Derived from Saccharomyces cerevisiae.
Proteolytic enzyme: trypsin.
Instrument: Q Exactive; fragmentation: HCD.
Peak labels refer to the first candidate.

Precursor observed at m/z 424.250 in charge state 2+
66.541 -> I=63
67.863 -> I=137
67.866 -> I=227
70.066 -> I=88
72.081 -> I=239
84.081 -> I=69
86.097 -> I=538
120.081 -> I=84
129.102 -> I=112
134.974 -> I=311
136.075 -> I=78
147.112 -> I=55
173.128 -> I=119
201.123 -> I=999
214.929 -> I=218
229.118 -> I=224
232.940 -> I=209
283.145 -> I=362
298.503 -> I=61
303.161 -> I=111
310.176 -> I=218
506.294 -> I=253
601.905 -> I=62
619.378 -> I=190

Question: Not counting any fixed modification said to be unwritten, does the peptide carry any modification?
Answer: None.

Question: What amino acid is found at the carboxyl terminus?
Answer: K = lysine.

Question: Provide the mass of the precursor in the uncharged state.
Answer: Multiplying (m/z − 1.00728) by 2 gives a neutral mass of 846.485 Da.

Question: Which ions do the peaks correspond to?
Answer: [(147.112, "y_1"), (310.176, "y_2"), (506.294, "y_4"), (619.378, "y_5"), (229.118, "b_2"), (129.102, "y_1-H2O"), (201.123, "a_2"), (70.066, "Imm-P"), (72.081, "Imm-V"), (84.081, "Imm-K-NH3"), (86.097, "Imm-L/I"), (136.075, "Imm-Y")]

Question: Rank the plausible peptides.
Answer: DILPVYK (fairly confident)

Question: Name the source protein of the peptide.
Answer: Cullin-8 (RTT101, P47050), residues 507 to 513.

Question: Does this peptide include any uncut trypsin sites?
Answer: None present.

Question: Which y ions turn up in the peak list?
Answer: y1, y2, y4 and y5.

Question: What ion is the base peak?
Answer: Peak at m/z 201.123, assigned a_2: the first 2 residues (DI), charge 1+, minus CO.